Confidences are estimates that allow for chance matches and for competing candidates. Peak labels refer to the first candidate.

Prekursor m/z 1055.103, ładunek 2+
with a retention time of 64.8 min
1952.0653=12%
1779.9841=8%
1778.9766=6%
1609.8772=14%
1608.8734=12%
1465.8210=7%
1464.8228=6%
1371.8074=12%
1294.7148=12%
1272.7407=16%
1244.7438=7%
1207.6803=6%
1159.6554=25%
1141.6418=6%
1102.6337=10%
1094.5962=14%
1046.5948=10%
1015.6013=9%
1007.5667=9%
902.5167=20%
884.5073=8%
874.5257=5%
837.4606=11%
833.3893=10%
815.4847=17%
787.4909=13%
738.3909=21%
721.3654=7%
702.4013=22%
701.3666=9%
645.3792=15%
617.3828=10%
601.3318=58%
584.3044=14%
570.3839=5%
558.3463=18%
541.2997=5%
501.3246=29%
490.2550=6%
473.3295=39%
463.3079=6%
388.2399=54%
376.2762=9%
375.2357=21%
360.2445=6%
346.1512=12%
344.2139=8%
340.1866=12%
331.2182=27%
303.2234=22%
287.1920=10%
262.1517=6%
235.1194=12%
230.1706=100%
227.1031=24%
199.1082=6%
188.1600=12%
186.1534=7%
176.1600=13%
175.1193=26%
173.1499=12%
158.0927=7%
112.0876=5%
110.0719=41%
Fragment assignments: immonium H (110.0719), immonium R-NH3 (112.0876), y1-NH3 (158.0927), y1 (175.1193), int PE-CO (199.1082), int PE (227.1031), cleaved tag (230.1706), int HP (235.1194), y2 (262.1517), a1 (303.2234), b1 (331.2182), int PEL (340.1866), a2 (360.2445), y3 (375.2357), b2 (388.2399), a3 (473.3295), b3 (501.3246), b4 (558.3463), y5-NH3 (584.3044), y5 (601.3318), a5 (617.3828), b5 (645.3792), b6 (702.4013), y6-NH3 (721.3654), y6 (738.3909), a7 (787.4909), b7 (815.4847), y7 (837.4606), a8 (874.5257), b8-H2O (884.5073), b8 (902.5167), y9 (1007.5667), b9 (1015.6013), precursor-NH3²⁺ (1046.5948), y10 (1094.5962), b10 (1102.6337), b11-H2O (1141.6418), b11 (1159.6554), y11 (1207.6803), a12 (1244.7438), b12 (1272.7407), y12 (1294.7148), b13 (1371.8074), y14 (1464.8228), y14 iso1 (1465.8210), y16 (1608.8734), y16 iso1 (1609.8772), y18 (1778.9766), y18 iso1 (1779.9841)
Sequence: (tmt)-TGIGSGLSLSGIVHPELSR
Probability correct: 0.99
PTMs: a TMT 6/10/11-plex tag on the N-terminus
Calculated monoisotopic mass: 2108.1793 Da
Bonds covered: 17 of 18
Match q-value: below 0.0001
Precursor neutral mass: 2108.191 Da
Order not fixed by the main ion series: P15-E16

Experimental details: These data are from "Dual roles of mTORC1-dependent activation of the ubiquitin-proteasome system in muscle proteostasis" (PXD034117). Sample organism: Mus musculus. Experimental condition: material: skeletal muscle. Protein cleavage by trypsin. The instrument in this experiment was Q Exactive HF.